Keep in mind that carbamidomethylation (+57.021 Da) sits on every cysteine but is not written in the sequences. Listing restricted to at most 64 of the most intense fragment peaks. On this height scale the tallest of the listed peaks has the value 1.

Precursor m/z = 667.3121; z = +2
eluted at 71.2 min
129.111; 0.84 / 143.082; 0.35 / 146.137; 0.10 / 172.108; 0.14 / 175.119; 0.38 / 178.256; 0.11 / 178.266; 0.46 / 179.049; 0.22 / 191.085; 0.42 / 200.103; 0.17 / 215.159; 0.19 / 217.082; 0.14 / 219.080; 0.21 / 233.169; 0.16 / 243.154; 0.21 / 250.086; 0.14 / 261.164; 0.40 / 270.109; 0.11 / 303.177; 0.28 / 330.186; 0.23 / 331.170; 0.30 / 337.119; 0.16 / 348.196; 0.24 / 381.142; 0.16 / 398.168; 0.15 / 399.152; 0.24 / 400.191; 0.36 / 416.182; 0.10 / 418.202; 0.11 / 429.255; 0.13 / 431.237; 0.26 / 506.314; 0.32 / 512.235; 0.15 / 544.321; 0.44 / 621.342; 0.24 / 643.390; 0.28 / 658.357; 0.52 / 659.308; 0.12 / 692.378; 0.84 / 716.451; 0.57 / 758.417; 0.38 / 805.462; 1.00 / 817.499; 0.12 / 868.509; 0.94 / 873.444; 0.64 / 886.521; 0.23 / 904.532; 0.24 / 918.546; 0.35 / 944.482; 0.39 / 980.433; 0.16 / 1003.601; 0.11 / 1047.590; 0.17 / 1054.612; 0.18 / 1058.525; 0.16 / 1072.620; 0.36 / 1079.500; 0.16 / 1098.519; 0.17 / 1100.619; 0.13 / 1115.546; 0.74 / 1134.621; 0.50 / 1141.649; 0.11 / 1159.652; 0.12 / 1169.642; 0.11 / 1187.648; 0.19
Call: SMGNADDVLQQR [0.99]
Modifications: none
Elemental formula: C52H88N18O21S
Monoisotopic mass: 1332.6092 Da
Share of listed intensity explained: 26%
Bonds covered: 10 of 11
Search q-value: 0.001
Protein match: Conjugal transfer protein J (trbJ, Q2K2Q6)
Position in protein: 119-130
Protein's organism: Rhizobium etli
Specificity: one end was not made by the enzyme
Stretches of unproven order: S1-M2
Fragment assignments:
129.111; 0.84 <unassigned> / 143.082; 0.35 <unassigned> / 146.137; 0.10 <unassigned> / 172.108; 0.14 <unassigned> / 175.119; 0.38 <y1+> / 178.256; 0.11 <unassigned> / 178.266; 0.46 <unassigned> / 179.049; 0.22 <unassigned> / 191.085; 0.42 <a2+> / 200.103; 0.17 <unassigned> / 215.159; 0.19 <unassigned> / 217.082; 0.14 <unassigned> / 219.080; 0.21 <b2+> / 233.169; 0.16 <unassigned> / 243.154; 0.21 <unassigned> / 250.086; 0.14 <unassigned> / 261.164; 0.40 <unassigned> / 270.109; 0.11 <unassigned> / 303.177; 0.28 <y2+> / 330.186; 0.23 <unassigned> / 331.170; 0.30 <unassigned> / 337.119; 0.16 <unassigned> / 348.196; 0.24 <unassigned> / 381.142; 0.16 <unassigned> / 398.168; 0.15 <unassigned> / 399.152; 0.24 <unassigned> / 400.191; 0.36 <unassigned> / 416.182; 0.10 <unassigned> / 418.202; 0.11 <unassigned> / 429.255; 0.13 <unassigned> / 431.237; 0.26 <y3+> / 506.314; 0.32 <unassigned> / 512.235; 0.15 <unassigned> / 544.321; 0.44 <y4+> / 621.342; 0.24 <unassigned> / 643.390; 0.28 <y5+> / 658.357; 0.52 <unassigned> / 659.308; 0.12 <unassigned> / 692.378; 0.84 <unassigned> / 716.451; 0.57 <unassigned> / 758.417; 0.38 <y6+> / 805.462; 1.00 <unassigned> / 817.499; 0.12 <unassigned> / 868.509; 0.94 <unassigned> / 873.444; 0.64 <y7+> / 886.521; 0.23 <unassigned> / 904.532; 0.24 <unassigned> / 918.546; 0.35 <unassigned> / 944.482; 0.39 <y8+> / 980.433; 0.16 <unassigned> / 1003.601; 0.11 <unassigned> / 1047.590; 0.17 <unassigned> / 1054.612; 0.18 <unassigned> / 1058.525; 0.16 <y9+> / 1072.620; 0.36 <unassigned> / 1079.500; 0.16 <unassigned> / 1098.519; 0.17 <y10-NH3+> / 1100.619; 0.13 <unassigned> / 1115.546; 0.74 <y10+> / 1134.621; 0.50 <unassigned> / 1141.649; 0.11 <unassigned> / 1159.652; 0.12 <unassigned> / 1169.642; 0.11 <unassigned> / 1187.648; 0.19 <unassigned>

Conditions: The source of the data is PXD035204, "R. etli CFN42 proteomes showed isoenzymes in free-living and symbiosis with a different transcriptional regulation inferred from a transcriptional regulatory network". Sample: Rhizobium etli CFN 42. Sample conditions: strain: CFN42; material: free-living cells; setting: free-living culture; time: 6 h growth; medium: minimal medium with ammonium chloride and succinate. Proteins were proteolysed with trypsin. The peptide ions were fragmented by HCD; the mass spectrometer was LTQ.